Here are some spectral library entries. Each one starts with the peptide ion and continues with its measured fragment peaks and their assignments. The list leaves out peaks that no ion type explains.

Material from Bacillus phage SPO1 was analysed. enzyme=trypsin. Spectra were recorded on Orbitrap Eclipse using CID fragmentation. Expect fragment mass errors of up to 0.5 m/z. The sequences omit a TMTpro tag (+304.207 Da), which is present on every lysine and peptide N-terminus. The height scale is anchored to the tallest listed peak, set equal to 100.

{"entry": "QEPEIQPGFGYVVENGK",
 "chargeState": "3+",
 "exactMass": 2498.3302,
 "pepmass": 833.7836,
 "Mz": [451.2, 508.1, 509.1, 562.2, 604.0, 622.1, 623.0, 665.7, 694.5, 735.8, 751.1, 752.2, 775.9, 788.0, 790.8, 800.1, 850.1, 874.6, 901.2, 939.4, 996.5, 1029.2],
 "I": [32, 47, 15, 12, 19, 50, 15, 34, 17, 87, 46, 12, 69, 15, 12, 18, 38, 31, 28, 30, 15, 100],
 "ion": ["y1", "y2", "y2 M+1", "b2", "y3-H2O", "y3", "y3 M+1", "b9²⁺", "b10²⁺", "y11²⁺", "y4", "y4 M+1", "b11²⁺", "b4", "y12-H2O²⁺", "y12²⁺", "y5", "b13²⁺", "b5", "b14²⁺", "b15²⁺", "b6"]}
Conf.: 0.99